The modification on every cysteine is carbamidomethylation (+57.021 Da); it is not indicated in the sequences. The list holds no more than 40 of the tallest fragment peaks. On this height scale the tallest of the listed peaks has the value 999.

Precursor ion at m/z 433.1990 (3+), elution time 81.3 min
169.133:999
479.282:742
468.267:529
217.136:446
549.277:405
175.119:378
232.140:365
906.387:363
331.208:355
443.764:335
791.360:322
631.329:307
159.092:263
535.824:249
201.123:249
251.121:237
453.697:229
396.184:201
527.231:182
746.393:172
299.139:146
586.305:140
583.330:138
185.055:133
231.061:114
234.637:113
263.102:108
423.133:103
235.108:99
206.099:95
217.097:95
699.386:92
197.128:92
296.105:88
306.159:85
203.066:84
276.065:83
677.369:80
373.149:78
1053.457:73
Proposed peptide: LMFDCYHVGR (0.99)
Molecular formula: C57H84N16O15S2
Theoretical neutral mass: 1296.5743 Da
Precursor error: +0.6 ppm
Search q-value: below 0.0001
Protein: Hydroxypyruvate isomerase, putative (SPO2563, Q5LQC9)
Residues: 166-175
Taxon: Ruegeria pomeroyi
Neutral mass: 1296.575 Da
Residues whose order the peaks leave open: L1-M2
Fragment annotation:
169.133:999 <unknown>
479.282:742 <unknown>
468.267:529 <y4>
217.136:446 <a2>
549.277:405 <unknown>
175.119:378 <y1>
232.140:365 <y2>
906.387:363 <y7>
331.208:355 <y3>
443.764:335 <unknown>
791.360:322 <y6>
631.329:307 <y5>
159.092:263 <unknown>
535.824:249 <unknown>
201.123:249 <unknown>
251.121:237 <unknown>
453.697:229 <y7 2+>
396.184:201 <y6 2+>
527.231:182 <y8 2+>
746.393:172 <unknown>
299.139:146 <unknown>
586.305:140 <unknown>
583.330:138 <unknown>
185.055:133 <unknown>
231.061:114 <unknown>
234.637:113 <y4 2+>
263.102:108 <internal-FD>
423.133:103 <internal-FDC>
235.108:99 <internal-FD-CO>
206.099:95 <unknown>
217.097:95 <unknown>
699.386:92 <unknown>
197.128:92 <unknown>
296.105:88 <unknown>
306.159:85 <unknown>
203.066:84 <unknown>
276.065:83 <internal-DC>
677.369:80 <unknown>
373.149:78 <unknown>
1053.457:73 <y8>

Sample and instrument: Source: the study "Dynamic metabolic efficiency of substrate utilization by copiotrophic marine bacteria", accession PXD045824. Species in the dataset: Alteromonas macleodii and Ruegeria pomeroyi DSS-3. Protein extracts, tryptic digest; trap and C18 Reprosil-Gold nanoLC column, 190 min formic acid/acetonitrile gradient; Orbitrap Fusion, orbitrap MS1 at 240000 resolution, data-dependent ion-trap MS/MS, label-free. Recorded for this sample: strain: DSS-3; material: cells; medium: acetate. The proteins underwent trypsin digestion. The experiment used Orbitrap Fusion as its mass spectrometer.